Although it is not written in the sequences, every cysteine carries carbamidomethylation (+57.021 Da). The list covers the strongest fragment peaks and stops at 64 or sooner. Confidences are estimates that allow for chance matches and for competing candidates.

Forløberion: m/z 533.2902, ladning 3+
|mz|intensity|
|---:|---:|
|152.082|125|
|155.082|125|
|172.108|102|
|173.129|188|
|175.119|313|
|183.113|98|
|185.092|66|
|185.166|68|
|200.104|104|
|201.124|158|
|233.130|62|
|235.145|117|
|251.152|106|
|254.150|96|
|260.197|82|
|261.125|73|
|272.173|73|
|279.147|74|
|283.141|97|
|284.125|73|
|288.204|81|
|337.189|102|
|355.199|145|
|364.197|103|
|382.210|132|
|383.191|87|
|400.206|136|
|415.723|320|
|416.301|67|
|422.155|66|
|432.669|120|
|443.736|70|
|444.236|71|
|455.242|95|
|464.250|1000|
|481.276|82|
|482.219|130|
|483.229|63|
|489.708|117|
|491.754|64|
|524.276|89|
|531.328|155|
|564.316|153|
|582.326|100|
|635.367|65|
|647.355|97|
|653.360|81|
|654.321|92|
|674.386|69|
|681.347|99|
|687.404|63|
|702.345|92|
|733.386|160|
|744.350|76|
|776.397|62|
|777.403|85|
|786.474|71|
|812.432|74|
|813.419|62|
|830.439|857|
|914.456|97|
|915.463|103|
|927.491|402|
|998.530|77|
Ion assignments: 260.197 y2 | 416.301 y3 | 531.328 y4 | 733.386 y6 | 830.439 y7 | 415.723 y7^2 | 927.491 y8 | 464.250 y8^2 | 998.530 y9 | 200.104 b2 | 812.432 y7-18 | 813.419 y7-17 | 455.242 y8-18^2 | 283.141 b3-18 | 284.125 b3-17 | 382.210 b4-18 | 383.191 b4-17 | 481.276 b5-18 | 582.326 b6-18 | 653.360 b7-18 | 172.108 a2 | 173.129 TV-28 internal | 183.113 TV-18 internal | 185.092 PS internal | 201.124 TV internal
Suggested sequence: QATVVTAPPSDDRLK [99%]
Modified residues: none; Formula: C68H116N20O24; Calculated mass: 1596.8471 Da; Intensity explained: 55%; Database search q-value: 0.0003; Observed mass: 1596.849 Da

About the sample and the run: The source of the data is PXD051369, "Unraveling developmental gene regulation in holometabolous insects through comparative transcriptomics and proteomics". Sample origin: Bombyx mori. The protease here was trypsin. Measured on Orbitrap Exploris 480 (HCD).